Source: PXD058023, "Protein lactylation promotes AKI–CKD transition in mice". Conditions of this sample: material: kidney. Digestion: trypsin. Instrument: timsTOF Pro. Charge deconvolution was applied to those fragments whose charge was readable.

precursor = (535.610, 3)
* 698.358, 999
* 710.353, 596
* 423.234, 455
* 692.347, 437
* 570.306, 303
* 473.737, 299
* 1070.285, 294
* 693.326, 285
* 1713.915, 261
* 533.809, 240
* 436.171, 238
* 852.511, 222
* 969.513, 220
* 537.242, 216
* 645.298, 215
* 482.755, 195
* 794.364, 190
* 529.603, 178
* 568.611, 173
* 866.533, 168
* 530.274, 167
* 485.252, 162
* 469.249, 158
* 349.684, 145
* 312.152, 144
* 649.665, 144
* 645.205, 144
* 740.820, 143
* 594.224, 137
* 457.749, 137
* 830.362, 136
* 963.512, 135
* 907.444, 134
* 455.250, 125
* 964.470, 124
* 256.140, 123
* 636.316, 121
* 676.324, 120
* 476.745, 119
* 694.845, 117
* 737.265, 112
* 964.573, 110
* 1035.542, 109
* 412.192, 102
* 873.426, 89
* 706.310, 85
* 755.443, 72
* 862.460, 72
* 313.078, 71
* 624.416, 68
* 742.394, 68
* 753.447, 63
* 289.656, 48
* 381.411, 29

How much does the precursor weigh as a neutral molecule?
Taking the proton mass 1.00728 off the m/z and then multiplying by 3 gives 1603.808 Da.

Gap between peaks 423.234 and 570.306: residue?
Observed difference: 147.072. Matching residue: phenylalanine (F). Residue mass: 147.068.

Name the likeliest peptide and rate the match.
EHQQLGK[hydroxyisobutyryl]GAFTFR, probability 90%

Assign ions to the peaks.
349.684,y6++
423.234,y3+
473.737,b8-H2O++
476.745,y8-NH3++
482.755,b8++
485.252,y8++
529.603,precursor-H2O+++
570.306,y4+
636.316,b5+
693.326,b6+
698.358,y6+
964.470,b8+
969.513,y8+
1035.542,b9+